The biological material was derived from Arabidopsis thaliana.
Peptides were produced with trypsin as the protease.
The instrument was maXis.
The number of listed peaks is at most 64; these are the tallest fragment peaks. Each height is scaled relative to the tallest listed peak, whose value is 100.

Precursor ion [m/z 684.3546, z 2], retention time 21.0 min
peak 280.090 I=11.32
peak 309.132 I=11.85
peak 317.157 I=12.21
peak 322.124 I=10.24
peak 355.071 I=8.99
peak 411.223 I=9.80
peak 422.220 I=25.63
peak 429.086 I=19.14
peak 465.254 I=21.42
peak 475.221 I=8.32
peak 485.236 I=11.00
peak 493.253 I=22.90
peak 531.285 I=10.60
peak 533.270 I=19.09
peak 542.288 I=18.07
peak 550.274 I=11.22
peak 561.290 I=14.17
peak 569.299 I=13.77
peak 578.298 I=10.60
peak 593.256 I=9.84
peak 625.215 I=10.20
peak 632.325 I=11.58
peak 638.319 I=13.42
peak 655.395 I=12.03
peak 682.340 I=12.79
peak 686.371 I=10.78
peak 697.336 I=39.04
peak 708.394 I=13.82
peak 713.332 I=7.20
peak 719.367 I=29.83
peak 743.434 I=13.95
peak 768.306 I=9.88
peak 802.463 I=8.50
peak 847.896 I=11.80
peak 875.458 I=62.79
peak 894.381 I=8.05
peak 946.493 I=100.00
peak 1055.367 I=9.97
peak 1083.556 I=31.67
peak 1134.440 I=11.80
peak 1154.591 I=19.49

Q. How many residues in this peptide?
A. 14 amino acid residues.

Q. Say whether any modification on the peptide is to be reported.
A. None.

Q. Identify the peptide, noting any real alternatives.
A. NVAHAGVSVGSVDR, 99%

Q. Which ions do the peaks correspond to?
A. 533.270 y5; 719.367 y7; 875.458 y9; 946.493 y10; 1083.556 y11; 542.288 y11 2+; 1154.591 y12; 422.220 b4; 493.253 b5; 550.274 b6

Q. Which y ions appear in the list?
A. y5, y7, y9, y10, y11 and y12.